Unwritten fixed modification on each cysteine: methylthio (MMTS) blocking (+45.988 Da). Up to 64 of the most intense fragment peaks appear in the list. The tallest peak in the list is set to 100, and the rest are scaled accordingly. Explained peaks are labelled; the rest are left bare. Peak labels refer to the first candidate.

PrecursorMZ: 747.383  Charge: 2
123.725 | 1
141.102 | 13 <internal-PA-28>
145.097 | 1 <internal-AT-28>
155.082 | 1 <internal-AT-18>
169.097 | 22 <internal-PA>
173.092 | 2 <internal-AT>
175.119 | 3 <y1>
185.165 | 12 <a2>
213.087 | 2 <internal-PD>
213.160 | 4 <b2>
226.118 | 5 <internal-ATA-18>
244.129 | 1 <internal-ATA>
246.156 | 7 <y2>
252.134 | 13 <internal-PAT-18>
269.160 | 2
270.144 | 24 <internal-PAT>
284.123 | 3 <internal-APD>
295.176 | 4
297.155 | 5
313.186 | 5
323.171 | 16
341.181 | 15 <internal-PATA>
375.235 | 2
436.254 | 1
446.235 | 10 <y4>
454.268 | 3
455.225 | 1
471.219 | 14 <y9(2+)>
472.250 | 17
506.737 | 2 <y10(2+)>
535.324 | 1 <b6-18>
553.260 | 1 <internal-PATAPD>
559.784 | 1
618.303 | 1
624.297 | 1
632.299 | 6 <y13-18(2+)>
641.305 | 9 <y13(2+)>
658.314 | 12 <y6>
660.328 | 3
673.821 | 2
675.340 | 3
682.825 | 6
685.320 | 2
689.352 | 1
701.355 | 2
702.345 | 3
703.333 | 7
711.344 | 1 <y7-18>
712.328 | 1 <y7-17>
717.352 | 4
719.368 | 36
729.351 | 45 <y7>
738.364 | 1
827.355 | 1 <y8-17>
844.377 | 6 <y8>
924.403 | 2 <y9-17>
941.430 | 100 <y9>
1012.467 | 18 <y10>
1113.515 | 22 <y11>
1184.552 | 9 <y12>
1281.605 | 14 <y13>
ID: LVPATAPDAPDAEAR (prob. 99%)
Mods: none
Theoretical neutral mass: 1492.7522 Da
Bonds covered: 11 of 14
Protein: Uncharacterized protein (Mp_7g08290, A0AAF6BXD1)
Location: 525-539
Organism: Marchantia polymorpha
Precursor neutral mass: 1492.751 Da
Residues whose order the peaks leave open: L1-V2, P10-D11, A12-E13

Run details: The specimen is from Marchantia polymorpha. The enzyme used for digestion was trypsin. Acquisition details: instrument Orbitrap Exploris 480, fragmentation HCD.